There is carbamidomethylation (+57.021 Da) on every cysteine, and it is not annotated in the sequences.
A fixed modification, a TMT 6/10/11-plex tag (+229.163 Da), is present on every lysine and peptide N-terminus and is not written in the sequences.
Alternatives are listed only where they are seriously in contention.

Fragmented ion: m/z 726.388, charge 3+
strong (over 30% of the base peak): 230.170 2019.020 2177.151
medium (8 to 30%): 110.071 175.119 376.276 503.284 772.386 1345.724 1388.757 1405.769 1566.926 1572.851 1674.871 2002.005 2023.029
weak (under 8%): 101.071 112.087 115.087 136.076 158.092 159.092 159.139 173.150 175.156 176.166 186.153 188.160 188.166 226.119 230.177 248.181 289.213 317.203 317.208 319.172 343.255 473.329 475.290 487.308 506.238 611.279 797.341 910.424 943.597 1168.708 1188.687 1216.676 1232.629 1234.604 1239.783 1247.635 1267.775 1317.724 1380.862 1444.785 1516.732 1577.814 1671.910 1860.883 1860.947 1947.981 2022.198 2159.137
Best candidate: SWPGDSKEVQVMAER
Confidence: very high, 99%
Modified residues: only the fixed ones; Bond coverage: 10 of 14; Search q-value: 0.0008; Protein: NACHT, LRR and PYD domains-containing protein 2 (NLRP2, Q9NX02); Position in protein: 174-188
Matched peaks:
- 101.07: imm. Q
- 112.09: imm. R-NH3
- 158.09: y1-NH3
- 159.09: imm. W
- 175.12: y1
- 230.17: whole tag
- 317.20: b1
- 475.29: a2
- 503.28: b2
- 506.24: y4
- 772.39: b5
- 1188.69: a7
- 1216.68: b7
- 1317.72: a8
- 1345.72: b8
- 1388.76: y10-NH3
- 1405.77: y10
- 1444.79: b9
- 1572.85: b10
- 1577.81: y12
- 1671.91: b11
- 1674.87: y13
- 1860.95: y14
- 2177.15: prec

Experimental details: This one is from Homo sapiens. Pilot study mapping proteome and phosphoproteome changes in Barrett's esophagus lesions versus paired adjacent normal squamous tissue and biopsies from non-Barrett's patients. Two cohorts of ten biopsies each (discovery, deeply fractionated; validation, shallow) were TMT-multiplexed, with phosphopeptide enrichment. Conditions of this sample: material: esophageal biopsy; multiplexed: Barrett's esophagus, paired adjacent normal and non-Barrett's control biopsies. Proteins were subjected to digestion with trypsin. The spectra were recorded on Q Exactive HF-X. Multiply charged fragments may be listed at their singly charged m/z, since the data were charge-deconvoluted.